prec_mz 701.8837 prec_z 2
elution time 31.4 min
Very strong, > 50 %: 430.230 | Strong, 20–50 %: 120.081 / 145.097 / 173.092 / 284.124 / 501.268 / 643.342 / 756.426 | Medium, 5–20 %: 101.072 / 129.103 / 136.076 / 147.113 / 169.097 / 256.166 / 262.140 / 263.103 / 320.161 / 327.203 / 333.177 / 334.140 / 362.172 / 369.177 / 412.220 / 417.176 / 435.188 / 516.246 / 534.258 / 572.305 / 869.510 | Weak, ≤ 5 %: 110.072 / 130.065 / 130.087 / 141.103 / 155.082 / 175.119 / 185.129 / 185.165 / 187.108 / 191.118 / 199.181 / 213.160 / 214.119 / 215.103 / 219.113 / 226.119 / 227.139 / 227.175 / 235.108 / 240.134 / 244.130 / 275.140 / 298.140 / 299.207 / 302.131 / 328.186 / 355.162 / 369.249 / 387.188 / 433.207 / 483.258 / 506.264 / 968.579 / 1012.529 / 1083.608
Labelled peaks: 430.23: y4+, 120.08: imm(F), 173.09: b2+, 145.10: a2+, 501.27: y5+, 756.43: y8+, 643.34: y7+, 284.12: internal PAD, 435.19: b4+, 262.14: y2+, 572.31: y6+, 263.10: internal FD, 869.51: y9+, 334.14: internal AFD, 362.17: internal FDV, 412.22: y4-H2O+, 327.20: internal LAAA, 129.10: y1-H2O+, 417.18: b4-H2O+, 534.26: b5+, 256.17: internal LAA, 169.10: internal AP, 147.11: y1+, 333.18: y3+, 516.25: b5-H2O+, 320.16: b3+, 483.26: y5-H2O+, 355.16: internal APAD, 506.26: a5+, 244.13: y2-H2O+, 328.19: internal DVI, 213.16: internal VI, 215.10: internal DV, 185.17: internal VI-CO, 141.10: internal AP-CO, 191.12: internal AF-CO, 227.18: internal IL, 185.13: internal LA, 155.08: b2-H2O+, 219.11: internal AF, 130.09: y1-NH3+, 968.58: y10+, 187.11: internal DV-CO, 199.18: internal IL-CO, 433.21: internal AFDV, 240.13: internal AAP, 369.25: internal ILAA, 235.11: internal FD-CO, 1083.61: y11+, 214.12: internal AAA
Assignment: TAFDVILAAAPADK
Conf.: 0.99
Other contenders: nothing close
PTMs: none
Chemical formula: C64H103N15O20
Error: +1.8 ppm
Share of listed intensity explained: 91%
Observed mass: 1401.753 Da

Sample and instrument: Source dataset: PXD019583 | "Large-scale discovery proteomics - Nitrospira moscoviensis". The sample is from Nitrospira moscoviensis. Sample details: strain: M-1; genome: NZ_CP011801.1; material: cells; medium: NOB mineral salts medium with nitrite; setting: membrane bioreactor, steady state; extract: membrane protein fraction (DDM solubilised). The peptides come from proteins digested with trypsin. Acquisition was done on Q Exactive.